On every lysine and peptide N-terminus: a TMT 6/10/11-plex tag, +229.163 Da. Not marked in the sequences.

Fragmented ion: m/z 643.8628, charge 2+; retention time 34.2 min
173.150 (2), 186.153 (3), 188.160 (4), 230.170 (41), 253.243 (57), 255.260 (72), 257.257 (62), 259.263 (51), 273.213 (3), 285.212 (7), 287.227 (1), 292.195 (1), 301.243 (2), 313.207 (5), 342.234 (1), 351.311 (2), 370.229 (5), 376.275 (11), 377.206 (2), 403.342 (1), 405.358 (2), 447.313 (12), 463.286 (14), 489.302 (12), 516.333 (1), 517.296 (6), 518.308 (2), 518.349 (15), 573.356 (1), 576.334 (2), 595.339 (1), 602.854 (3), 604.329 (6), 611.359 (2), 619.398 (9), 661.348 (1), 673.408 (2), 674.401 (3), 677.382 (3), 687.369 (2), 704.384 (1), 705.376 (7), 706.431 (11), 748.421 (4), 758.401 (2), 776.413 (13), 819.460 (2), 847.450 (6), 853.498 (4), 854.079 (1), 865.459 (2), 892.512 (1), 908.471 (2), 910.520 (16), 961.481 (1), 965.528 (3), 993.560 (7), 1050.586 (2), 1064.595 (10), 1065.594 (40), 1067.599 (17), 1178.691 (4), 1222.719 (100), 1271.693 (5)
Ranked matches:
* M[Oxidation]GFSTAAK (confidence 90%)
Elemental formula: C51[13C]8H97N11[15N]2O16S
Calculated monoisotopic mass: 1285.7106 Da
Precursor error: +0.3 ppm
Explained intensity: 23%
Bonds covered: 7 of 7
Fragment matches: 230.170 = intact tag | 910.520 = y7+ | 518.349 = y3+ | 776.413 = b6-CH4SO+ | 447.313 = y2+ | 376.275 = y1+ | 706.431 = y5+ | 619.398 = y4+ | 705.376 = b5-CH4SO+ | 847.450 = b7-CH4SO+ | 517.296 = b3-CH4SO+ | 604.329 = b4-CH4SO+ | 370.229 = b2-CH4SO+ | 853.498 = y6+ | 377.206 = b1+ | 892.512 = y7-H2O+

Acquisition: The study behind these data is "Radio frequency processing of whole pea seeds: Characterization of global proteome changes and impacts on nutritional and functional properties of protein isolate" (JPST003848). Sample source (organism): Lathyrus oleraceus subsp. oleraceus. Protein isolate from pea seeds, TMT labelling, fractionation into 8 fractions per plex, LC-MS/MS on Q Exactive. The sample: material: seed protein isolate. Protein digestion was performed with trypsin. Acquisition was done on Q Exactive.